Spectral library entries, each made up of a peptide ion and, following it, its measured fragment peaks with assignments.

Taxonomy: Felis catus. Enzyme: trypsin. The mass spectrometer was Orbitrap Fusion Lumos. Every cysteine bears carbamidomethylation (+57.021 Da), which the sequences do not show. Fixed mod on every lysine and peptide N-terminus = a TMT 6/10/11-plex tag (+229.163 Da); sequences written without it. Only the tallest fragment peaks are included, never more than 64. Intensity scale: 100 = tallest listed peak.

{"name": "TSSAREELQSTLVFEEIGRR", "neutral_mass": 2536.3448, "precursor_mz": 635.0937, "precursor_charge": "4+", "mz_values": [110.071, 120.081, 154.033, 175.119, 178.240, 186.085, 187.649, 199.108, 227.101, 230.170, 248.180, 251.166, 283.621, 309.079, 315.685, 345.145, 376.276, 383.249, 399.202, 446.164, 465.757, 485.585, 489.360, 495.758, 501.325, 504.590, 534.291, 599.997, 600.331, 602.330, 603.403, 616.330, 624.087, 624.339, 630.587, 630.844, 643.433, 650.839, 653.862, 659.343, 659.844, 678.837, 696.368, 701.359, 710.367, 717.890, 744.899, 766.909, 770.071, 774.432, 788.414, 793.747, 794.083, 816.442, 831.438, 831.967, 879.417, 889.450, 889.975, 903.474, 954.498, 1001.543, 1018.504, 1115.828], "intensity_values": [46, 29, 15, 54, 35, 15, 16, 18, 21, 43, 31, 25, 16, 17, 17, 18, 59, 16, 17, 18, 21, 27, 24, 35, 28, 56, 18, 41, 83, 26, 26, 30, 48, 29, 23, 24, 53, 22, 33, 38, 45, 23, 29, 47, 66, 31, 22, 100, 21, 25, 49, 43, 93, 41, 24, 25, 37, 30, 20, 23, 30, 24, 22, 18], "annotation": ["", "Imm-F", "", "y1", "", "", "", "", "", "intact tag", "", "y4^2", "", "", "y5^2", "", "", "", "", "", "", "", "", "b7^2", "y4", "", "", "", "", "", "", "b9^2", "", "", "precursor-H2O^4", "precursor-NH3^4", "", "b10-H2O^2", "y11^2", "", "b10^2", "", "", "b11-H2O^2", "b11^2", "y12^2", "", "b12^2", "", "y13^2", "b19^3", "", "", "b13^2", "", "", "", "y7-NH3", "b14^2", "y15^2", "b15^2", "", "", ""]}
Confidence: 99%

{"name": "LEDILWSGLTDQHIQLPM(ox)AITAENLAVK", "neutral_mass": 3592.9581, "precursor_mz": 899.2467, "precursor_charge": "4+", "mz_values": [110.071, 159.092, 173.092, 181.097, 230.170, 245.095, 248.181, 316.133, 376.276, 429.216, 475.345, 512.254, 543.311, 546.382, 587.325, 659.465, 699.423, 700.410, 721.385, 773.509, 776.474, 778.454, 783.414, 813.492, 834.417, 836.432, 840.492, 855.455, 855.957, 869.455, 869.956, 875.003, 884.006, 890.956, 902.553, 924.533, 925.997, 926.499, 934.513, 935.016, 961.824, 973.585, 976.528, 981.520, 990.025, 990.526, 999.563, 1032.572, 1046.567, 1047.068, 1057.615, 1074.631, 1137.114, 1143.626, 1168.618, 1172.649, 1190.119, 1190.639, 1204.129, 1204.632, 1256.713, 1472.783, 1600.848, 1601.835], "intensity_values": [19, 13, 5, 5, 15, 18, 6, 19, 61, 9, 65, 7, 6, 85, 19, 21, 6, 20, 5, 18, 6, 6, 5, 40, 12, 6, 6, 8, 10, 25, 37, 12, 10, 9, 17, 7, 18, 29, 5, 9, 5, 12, 13, 6, 61, 84, 18, 6, 50, 100, 7, 10, 10, 7, 9, 6, 5, 5, 7, 17, 7, 7, 6, 10], "annotation": ["Imm-H", "Imm-W", "int TA", "", "intact tag", "int PM(ox)", "", "int PM(ox)A", "y1", "int LPM(ox)A", "y2", "", "", "y3", "b3", "y4", "", "b4", "", "y5", "", "", "", "b5", "", "", "", "", "", "b13^2", "b13^2 isotope", "", "", "", "y6", "", "b14^2", "b14^2 isotope", "", "", "", "y7", "", "b15-NH3^2", "b15^2", "b15^2 isotope", "b6", "", "b16^2", "b16^2 isotope", "y8-NH3", "y8", "", "b8", "b18^2", "", "", "", "b19^2", "b19^2 isotope", "b9", "b11", "b12", ""]}
Confidence: 99%

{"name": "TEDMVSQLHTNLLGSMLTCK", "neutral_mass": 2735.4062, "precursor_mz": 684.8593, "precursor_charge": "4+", "mz_values": [104.052, 110.071, 120.080, 136.075, 178.237, 215.139, 216.097, 230.169, 268.091, 268.656, 319.180, 366.715, 376.274, 473.326, 489.360, 530.344, 536.304, 575.285, 584.423, 619.396, 621.818, 635.818, 637.293, 637.351, 672.844, 677.335, 677.836, 686.842, 706.325, 720.858, 729.362, 732.425, 734.355, 743.359, 743.861, 750.434, 777.398, 785.904, 786.405, 791.398, 799.901, 800.402, 805.390, 840.372, 847.942, 856.442, 856.943, 880.941, 884.956, 885.452, 910.463, 910.957, 914.973, 916.463, 919.462, 919.964, 928.468, 985.488, 1002.470, 1020.479, 1073.511, 1133.563, 1600.985, 1994.728], "intensity_values": [18, 20, 11, 8, 15, 7, 5, 28, 5, 9, 8, 6, 62, 10, 5, 5, 76, 16, 5, 5, 9, 14, 5, 100, 6, 7, 8, 20, 17, 5, 6, 9, 22, 49, 51, 20, 13, 14, 26, 8, 44, 84, 12, 5, 7, 16, 31, 24, 13, 26, 6, 13, 8, 7, 35, 86, 16, 9, 7, 16, 7, 18, 6, 5], "annotation": ["Imm-M", "Imm-H", "", "", "", "int LT", "int SQ", "intact tag", "", "y2^2", "y3^2", "y4-H2O^2", "y1", "", "", "", "y2", "b3", "", "", "", "b9^2", "", "y3", "", "b10-H2O^2", "b10-H2O^2 isotope", "", "b4", "", "", "y4-H2O", "b11-H2O^2", "b11^2", "b11^2 isotope", "y4", "a5", "", "", "", "b12^2", "b12^2 isotope", "b5", "", "", "b13^2", "b13^2 isotope", "", "b14^2", "b14^2 isotope", "", "", "", "", "b15-H2O^2", "b15-NH3^2", "b15^2", "", "b7-H2O", "b7", "", "b8", "", ""]}
Confidence: 99%

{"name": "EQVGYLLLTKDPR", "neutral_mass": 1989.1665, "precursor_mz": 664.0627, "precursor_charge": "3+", "mz_values": [110.071, 120.080, 134.354, 136.075, 140.081, 147.265, 158.092, 160.180, 175.119, 176.405, 176.873, 178.239, 183.824, 230.170, 254.161, 255.144, 272.172, 296.123, 359.213, 376.276, 383.330, 397.976, 422.698, 442.321, 455.717, 487.271, 513.357, 541.390, 558.344, 586.340, 612.425, 631.881, 634.658, 643.361, 698.485, 699.463, 793.483, 800.508, 806.422, 811.520, 812.527, 824.020, 851.004, 859.506, 860.008, 917.029, 919.506, 944.740, 1032.594, 1063.516, 1133.673, 1360.800, 1489.846, 1560.879, 1561.879, 1563.891, 1621.456], "intensity_values": [2, 2, 1, 2, 1, 1, 2, 1, 10, 1, 1, 4, 1, 10, 2, 2, 81, 1, 4, 2, 1, 1, 2, 1, 2, 5, 3, 2, 3, 3, 2, 2, 2, 6, 2, 2, 2, 3, 7, 4, 5, 4, 2, 12, 100, 3, 5, 2, 3, 2, 5, 2, 2, 4, 7, 3, 1], "annotation": ["", "", "", "Imm-Y", "", "", "y1-NH3", "", "y1", "", "", "", "", "intact tag", "y2-H2O", "y2-NH3", "y2", "", "b1", "", "", "", "", "", "", "b2", "", "", "a3", "b3", "", "", "", "b4", "", "", "b10-H2O^2", "", "b5", "", "", "", "b11-H2O^2", "", "b11^2", "", "b6", "", "b7", "", "", "", "", "", "", "", ""]}
Confidence: 99%